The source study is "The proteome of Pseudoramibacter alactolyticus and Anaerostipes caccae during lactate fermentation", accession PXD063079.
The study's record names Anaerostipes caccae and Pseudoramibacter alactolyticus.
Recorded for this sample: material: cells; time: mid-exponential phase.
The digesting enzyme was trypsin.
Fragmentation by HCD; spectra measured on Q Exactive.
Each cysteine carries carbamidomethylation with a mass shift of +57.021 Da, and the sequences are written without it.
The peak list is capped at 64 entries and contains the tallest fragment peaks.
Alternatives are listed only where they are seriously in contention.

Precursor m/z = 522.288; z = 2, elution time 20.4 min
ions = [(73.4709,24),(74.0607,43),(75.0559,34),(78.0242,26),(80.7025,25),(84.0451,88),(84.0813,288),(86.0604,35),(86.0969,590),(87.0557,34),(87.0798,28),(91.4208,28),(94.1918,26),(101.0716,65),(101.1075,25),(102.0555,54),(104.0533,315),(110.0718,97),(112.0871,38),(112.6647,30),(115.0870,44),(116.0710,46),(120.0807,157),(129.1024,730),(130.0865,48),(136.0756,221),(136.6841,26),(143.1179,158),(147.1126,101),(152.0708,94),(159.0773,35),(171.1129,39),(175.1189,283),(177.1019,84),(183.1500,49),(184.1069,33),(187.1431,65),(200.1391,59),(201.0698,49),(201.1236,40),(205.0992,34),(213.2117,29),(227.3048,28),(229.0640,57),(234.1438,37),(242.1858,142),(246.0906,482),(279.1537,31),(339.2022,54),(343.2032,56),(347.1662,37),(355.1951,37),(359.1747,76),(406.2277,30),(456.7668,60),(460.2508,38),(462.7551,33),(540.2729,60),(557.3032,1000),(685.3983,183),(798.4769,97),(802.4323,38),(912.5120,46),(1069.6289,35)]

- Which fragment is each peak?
  175.1189 = y1 +R | 347.1662 = y3 +GD | 460.2508 = y4 +L | 557.3032 = y5 +P | 279.1537 = y5^2 | 685.3983 = y6 +K | 343.2032 = y6^2 | 798.4769 = y7 +L | 456.7668 = y8^2 +N | 246.0906 = b2 +MN | 359.1747 = b3 +L | 540.2729 = y5-NH3 | 229.0640 = b2-NH3 | 143.1179 = internal LG-CO | 171.1129 = internal LG | 242.1858 = internal LK | 84.0813 = immonium K-NH3 | 86.0969 = immonium L/I | 87.0557 = immonium N | 101.1075 = immonium K | 104.0533 = immonium M | 112.0871 = immonium R-NH3

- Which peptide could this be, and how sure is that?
  MNLKPLGDR 99%